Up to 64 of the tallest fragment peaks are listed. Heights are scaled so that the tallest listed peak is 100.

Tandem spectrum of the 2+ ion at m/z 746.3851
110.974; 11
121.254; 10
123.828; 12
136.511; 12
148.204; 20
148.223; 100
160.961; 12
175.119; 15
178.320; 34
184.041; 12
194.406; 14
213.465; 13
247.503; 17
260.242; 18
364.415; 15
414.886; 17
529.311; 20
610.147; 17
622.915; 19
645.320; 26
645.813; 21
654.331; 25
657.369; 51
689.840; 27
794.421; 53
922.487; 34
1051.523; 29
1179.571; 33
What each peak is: y1 175.12, y5 529.31, y7 657.37, y8 794.42, y9 922.49, y10 1051.52, y11 1179.57, y12++ 654.33, y13++ 689.84, y12-H2O++ 645.32, y12-NH3++ 645.81
Match: LAQQEQHGAGPSLR (high)
Mass error: -2.2 ppm
Backbone bonds with an ion: 9 of 13
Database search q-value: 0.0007
Neutral mass: 1490.756 Da
Order taken from the database: G8-A9, G10-L13

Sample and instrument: The study's record names Yarrowia lipolytica and Rhodotorula toruloides. Experimental condition: strain: IFO0880; material: cells; method: label-free data-dependent acquisition, Orbitrap Fusion Lumos. enzyme=trypsin. Spectra were acquired by HCD fragmentation.